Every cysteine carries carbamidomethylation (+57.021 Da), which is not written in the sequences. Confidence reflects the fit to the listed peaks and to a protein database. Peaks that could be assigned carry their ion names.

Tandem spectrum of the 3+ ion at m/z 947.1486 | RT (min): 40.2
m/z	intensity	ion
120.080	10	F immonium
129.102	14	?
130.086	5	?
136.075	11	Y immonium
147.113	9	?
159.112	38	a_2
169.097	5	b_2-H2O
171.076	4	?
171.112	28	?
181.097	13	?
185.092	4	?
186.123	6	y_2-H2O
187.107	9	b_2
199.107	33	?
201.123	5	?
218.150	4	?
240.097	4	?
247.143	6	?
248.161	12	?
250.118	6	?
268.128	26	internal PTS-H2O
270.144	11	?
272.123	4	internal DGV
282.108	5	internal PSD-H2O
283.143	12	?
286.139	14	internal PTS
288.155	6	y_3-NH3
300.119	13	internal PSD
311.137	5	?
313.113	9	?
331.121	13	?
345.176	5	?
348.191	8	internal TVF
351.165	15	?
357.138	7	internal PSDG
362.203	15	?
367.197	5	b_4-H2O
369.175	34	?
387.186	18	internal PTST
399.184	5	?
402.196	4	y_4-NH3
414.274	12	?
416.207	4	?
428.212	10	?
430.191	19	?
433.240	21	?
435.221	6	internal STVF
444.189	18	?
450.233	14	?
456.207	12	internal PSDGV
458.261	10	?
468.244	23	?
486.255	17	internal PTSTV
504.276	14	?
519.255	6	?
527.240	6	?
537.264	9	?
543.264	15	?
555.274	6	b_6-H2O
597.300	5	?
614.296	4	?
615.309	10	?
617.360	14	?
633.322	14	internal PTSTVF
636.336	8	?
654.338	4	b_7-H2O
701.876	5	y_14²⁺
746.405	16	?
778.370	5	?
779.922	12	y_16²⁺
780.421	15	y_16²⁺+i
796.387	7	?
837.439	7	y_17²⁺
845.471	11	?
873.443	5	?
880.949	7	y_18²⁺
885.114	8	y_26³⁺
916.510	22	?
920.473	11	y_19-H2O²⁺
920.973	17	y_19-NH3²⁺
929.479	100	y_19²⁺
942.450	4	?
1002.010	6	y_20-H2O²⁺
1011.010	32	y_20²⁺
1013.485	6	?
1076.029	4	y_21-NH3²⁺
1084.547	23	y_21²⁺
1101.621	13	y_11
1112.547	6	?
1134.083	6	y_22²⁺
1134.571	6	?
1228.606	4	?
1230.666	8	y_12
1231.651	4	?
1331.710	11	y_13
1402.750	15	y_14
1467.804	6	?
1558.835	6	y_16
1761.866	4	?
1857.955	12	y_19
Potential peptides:
- SVPTSTVFYPSDGVATEKAVELAANTKG (confidence 0.85)
Mods: none | Molecular formula: C125H199N31O44 | Monoisotopic mass: 2838.4287 Da | Precursor error: -1.7 ppm | Matched intensity: 49% | Bonds covered: 12 of 27 | Protein: Transketolase (TKT, P29401) | Neutral mass: 2838.424 Da

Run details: Biological source: Homo sapiens. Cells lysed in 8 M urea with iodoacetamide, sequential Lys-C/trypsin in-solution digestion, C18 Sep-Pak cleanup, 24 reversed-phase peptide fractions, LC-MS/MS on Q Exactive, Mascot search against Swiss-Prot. Fragmentation = HCD.